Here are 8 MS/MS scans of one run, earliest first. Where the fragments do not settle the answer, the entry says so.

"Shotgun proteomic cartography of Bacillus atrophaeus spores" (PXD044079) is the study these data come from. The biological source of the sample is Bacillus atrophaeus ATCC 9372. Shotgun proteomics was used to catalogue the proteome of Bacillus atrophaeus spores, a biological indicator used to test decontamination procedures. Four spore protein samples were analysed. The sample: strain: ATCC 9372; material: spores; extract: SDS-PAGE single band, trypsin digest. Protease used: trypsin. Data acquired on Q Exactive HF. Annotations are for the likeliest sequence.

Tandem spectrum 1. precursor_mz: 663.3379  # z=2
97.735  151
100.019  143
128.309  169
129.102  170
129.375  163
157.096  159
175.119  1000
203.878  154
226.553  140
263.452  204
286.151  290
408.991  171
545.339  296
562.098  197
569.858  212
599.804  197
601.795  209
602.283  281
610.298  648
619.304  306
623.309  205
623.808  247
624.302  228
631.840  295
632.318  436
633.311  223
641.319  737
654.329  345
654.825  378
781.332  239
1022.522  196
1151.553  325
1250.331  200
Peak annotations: none
Peptide call: unidentified
Neutral mass: 1324.661 Da

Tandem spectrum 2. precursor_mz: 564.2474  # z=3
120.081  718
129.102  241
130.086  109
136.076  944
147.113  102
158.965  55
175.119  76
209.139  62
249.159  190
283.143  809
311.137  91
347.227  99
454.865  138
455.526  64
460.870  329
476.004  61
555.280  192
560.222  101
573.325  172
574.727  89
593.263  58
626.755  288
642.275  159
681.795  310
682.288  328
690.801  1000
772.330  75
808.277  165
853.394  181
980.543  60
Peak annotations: 147.113 -> y1 +K | 347.227 -> y3 +LS | 573.325 -> y5 +PE | 642.275 -> y11++ | 690.801 -> y12++ +P | 460.870 -> y12+++ | 772.330 -> y13++ +Y | 311.137 -> b2 +FY | 129.102 -> y1-H2O | 130.086 -> y1-NH3 | 681.795 -> y12-H2O++ | 682.288 -> y12-NH3++ | 283.143 -> a2 | 120.081 -> imm(F) | 136.076 -> imm(Y)
Peptide call: FYPGEEKNDPELSK with a calcium ion in place of two protons (+37.947 Da); the site is not settled
Chance of being right: 0.40
Runners-up: n/a
Neutral mass: 1689.720 Da

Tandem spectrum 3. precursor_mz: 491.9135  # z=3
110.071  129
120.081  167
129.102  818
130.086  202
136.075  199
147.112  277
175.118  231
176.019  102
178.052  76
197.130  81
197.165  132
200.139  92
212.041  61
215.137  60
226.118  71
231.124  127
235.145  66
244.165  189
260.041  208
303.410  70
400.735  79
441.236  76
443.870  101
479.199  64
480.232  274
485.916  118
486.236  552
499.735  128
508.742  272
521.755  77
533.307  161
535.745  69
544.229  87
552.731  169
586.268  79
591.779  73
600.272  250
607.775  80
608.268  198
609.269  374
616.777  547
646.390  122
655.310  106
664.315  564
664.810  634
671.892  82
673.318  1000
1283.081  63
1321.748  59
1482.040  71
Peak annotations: none
Peptide call: no peptide assigned
Neutral mass: 1472.719 Da

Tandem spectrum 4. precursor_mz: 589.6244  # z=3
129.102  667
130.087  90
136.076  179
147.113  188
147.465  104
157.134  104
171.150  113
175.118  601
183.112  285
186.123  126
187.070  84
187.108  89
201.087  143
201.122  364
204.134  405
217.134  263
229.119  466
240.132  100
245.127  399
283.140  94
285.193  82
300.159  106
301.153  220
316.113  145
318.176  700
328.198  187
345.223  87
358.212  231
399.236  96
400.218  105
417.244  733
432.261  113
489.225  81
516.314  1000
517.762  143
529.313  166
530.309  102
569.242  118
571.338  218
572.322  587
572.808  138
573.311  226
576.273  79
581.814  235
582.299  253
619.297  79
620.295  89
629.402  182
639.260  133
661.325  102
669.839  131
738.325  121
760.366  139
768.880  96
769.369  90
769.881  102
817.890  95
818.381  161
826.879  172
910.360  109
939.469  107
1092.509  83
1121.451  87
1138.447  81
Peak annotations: none
Peptide call: unassigned
Neutral mass: 1765.851 Da

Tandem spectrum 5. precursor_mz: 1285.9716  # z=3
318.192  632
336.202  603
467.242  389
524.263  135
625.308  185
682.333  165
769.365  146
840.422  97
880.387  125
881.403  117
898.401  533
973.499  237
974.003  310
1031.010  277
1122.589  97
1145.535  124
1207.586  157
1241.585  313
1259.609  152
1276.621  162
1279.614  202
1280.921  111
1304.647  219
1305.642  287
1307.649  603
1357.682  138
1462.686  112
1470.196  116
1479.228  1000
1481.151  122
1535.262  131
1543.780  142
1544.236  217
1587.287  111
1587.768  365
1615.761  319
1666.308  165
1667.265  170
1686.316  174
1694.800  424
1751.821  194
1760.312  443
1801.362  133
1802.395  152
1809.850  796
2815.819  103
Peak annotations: 840.422 -> y6 | 1304.647 -> y10 | 973.499 -> y15++ | 1031.010 -> y16++ +D | 1307.649 -> y21++ | 1479.228 -> y24++ +PFV | 1543.780 -> y25++ +E | 1587.287 -> y26++ +S | 1666.308 -> y28++ +TG | 1694.800 -> y29++ +G | 336.202 -> b3 +HVV | 467.242 -> b4 +M | 524.263 -> b5 +G | 625.308 -> b6 +T | 682.333 -> b7 +G | 769.365 -> b8 +S | 898.401 -> b9 +E | 1241.585 -> b12 +PFV | 1535.262 -> y25-NH3++ | 1686.316 -> y29-NH3++ | 1751.821 -> y30-NH3++ | 1801.362 -> y31-NH3++ | 318.192 -> b3-H2O | 880.387 -> b9-H2O | 1279.614 -> p-H2O+++ | 974.003 -> y15++ M+1 | 1305.642 -> y10 M+1
Peptide call: HVVMGTGSEPFVPVELDDELRKDTIYSPEYLYR picked at isotope +1
Chance of being right: 0.90
Runners-up: n/a
Elemental formula: C174H264N42O55S
Cleavages seen: 12 of 32
Neutral mass: 3854.893 Da (M+1 peak)
Stretches of unproven order: H1-V3, P10-V12, P13-D17, E19-D23, T24-S27, P28-R33

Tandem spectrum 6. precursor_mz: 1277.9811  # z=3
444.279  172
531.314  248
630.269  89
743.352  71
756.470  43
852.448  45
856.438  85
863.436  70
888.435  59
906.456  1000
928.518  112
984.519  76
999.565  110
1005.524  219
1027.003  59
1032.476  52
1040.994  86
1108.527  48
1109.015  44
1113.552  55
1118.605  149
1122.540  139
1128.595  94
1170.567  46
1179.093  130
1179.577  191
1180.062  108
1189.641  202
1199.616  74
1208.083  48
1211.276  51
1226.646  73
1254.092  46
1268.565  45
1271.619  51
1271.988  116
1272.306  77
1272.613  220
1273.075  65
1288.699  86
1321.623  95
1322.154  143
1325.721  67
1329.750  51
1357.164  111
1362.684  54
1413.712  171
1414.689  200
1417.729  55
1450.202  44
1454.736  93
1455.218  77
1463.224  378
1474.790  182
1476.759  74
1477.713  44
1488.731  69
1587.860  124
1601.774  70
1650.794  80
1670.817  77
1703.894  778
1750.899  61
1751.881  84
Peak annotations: 444.279 -> y4 | 531.314 -> y5 +S | 906.456 -> y8 +PYD | 1005.524 -> y9 +V | 1118.605 -> y10 +L | 1189.641 -> y11 +A | 1288.699 -> y12 +V | 1474.790 -> y14 +GE | 1587.860 -> y15 +L | 1750.899 -> y16 +Y | 1751.881 -> y32++ | 630.269 -> b6 | 743.352 -> b7 +I | 856.438 -> b8 +L | 984.519 -> b9 +K | 1226.646 -> b11 +EL | 1325.721 -> b12 +V | 1670.817 -> b15 +ETD | 1040.994 -> b19++ | 1122.540 -> b20++ +Y | 1179.093 -> b21++ +L | 1321.623 -> b24++ +GEV | 1357.164 -> b25++ +A | 1413.712 -> b26++ +L | 1463.224 -> b27++ +V | 1650.794 -> b30++ +PYD | 888.435 -> y8-H2O | 1180.062 -> y22-H2O++ | 1032.476 -> b19-NH3++ | 1113.552 -> b20-H2O++ | 1170.567 -> b21-NH3++ | 1454.736 -> b27-NH3++ | 1271.619 -> p-H2O+++ | 1271.988 -> p-NH3+++
Peptide call: AEKGEDILKELVETDEGSHYLGEVALVPYDSPISK picked at isotope +1
Chance of being right: 0.99
Runners-up: n/a
Elemental formula: C170H268N40O60
Cleavages seen: 18 of 34
Neutral mass: 3830.921 Da (M+1 peak)
Stretches of unproven order: A1-K3, G4-D6, E10-L11, E13-D15, E16-H19, G22-E23, P28-D30, P32-K35

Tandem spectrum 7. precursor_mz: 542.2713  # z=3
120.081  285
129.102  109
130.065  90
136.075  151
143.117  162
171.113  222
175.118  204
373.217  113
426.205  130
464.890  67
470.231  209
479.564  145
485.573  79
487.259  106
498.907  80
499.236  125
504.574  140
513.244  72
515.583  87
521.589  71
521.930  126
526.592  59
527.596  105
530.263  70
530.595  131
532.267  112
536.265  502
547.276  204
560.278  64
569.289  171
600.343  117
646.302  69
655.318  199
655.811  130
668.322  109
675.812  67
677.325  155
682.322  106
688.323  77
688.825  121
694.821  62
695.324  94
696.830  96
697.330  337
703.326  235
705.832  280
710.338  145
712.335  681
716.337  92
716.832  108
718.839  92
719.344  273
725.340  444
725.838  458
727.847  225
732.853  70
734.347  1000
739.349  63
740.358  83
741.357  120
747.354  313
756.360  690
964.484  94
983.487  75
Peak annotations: 175.118 -> y1 +R | 373.217 -> y3 +PT | 487.259 -> y4 +N | 600.343 -> y5 +I | 677.325 -> y11++ | 727.847 -> y12++ +T | 756.360 -> y13++ +G | 504.574 -> y13+++ | 171.113 -> b2 +LG | 470.231 -> y4-NH3 | 668.322 -> y11-H2O++ | 718.839 -> y12-H2O++ | 747.354 -> y13-H2O++ | 143.117 -> a2 | 536.265 -> p-H2O+++
Peptide call: LGTSEIWSIINPTR, carrying a calcium ion in place of two protons (+37.947 Da) at an undetermined site
Chance of being right: 0.90
Runners-up: n/a
Neutral mass: 1623.792 Da

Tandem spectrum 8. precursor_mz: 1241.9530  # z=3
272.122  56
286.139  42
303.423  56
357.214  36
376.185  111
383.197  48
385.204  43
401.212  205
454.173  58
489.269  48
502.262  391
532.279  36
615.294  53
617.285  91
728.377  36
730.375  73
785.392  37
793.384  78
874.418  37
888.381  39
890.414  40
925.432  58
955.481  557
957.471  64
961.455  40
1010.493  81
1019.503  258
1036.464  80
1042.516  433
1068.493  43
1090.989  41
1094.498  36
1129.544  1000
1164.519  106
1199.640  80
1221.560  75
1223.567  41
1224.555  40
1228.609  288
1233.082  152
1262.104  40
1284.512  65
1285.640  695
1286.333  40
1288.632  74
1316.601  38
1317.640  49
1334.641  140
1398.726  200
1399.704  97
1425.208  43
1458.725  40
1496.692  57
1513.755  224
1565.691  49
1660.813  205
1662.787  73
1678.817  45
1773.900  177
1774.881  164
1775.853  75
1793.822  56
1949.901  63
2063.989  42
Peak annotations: 401.212 -> y3 +PER | 502.262 -> y4 +T | 617.285 -> y5 +D | 730.375 -> y6 +L | 955.481 -> y8 +PQ | 1042.516 -> y9 +S | 1129.544 -> y10 +S | 1228.609 -> y11 +V | 1285.640 -> y12 +G | 1398.726 -> y13 +L | 1513.755 -> y14 +D | 1660.813 -> y15 +F | 1773.900 -> y16 +L | 793.384 -> b6 | 1036.464 -> b8 +NE | 1164.519 -> b9 +Q | 1221.560 -> b10 +G | 1334.641 -> b11 +I | 925.432 -> b16++ | 383.197 -> y3-H2O | 1399.704 -> y26-NH3++ | 890.414 -> b7-NH3 | 1317.640 -> b11-NH3 | 1288.632 -> b23-NH3++ | 272.122 -> DGV internal | 286.139 -> IDG internal | 357.214 -> LKD internal | 376.185 -> LFD internal | 385.204 -> IDGV internal | 489.269 -> LFDL internal
Peptide call: YLKDC(cam)LNEQGITEIDGVLFDLGVSSPQLDTPER picked at isotope +2
Chance of being right: 0.99
Runners-up: n/a
Elemental formula: C162H257N41O57S
Cleavages seen: 19 of 32
Neutral mass: 3722.837 Da (M+2 peak)
Stretches of unproven order: Y1-L6, N7-E8, T12-G16, P26-Q27, P31-R33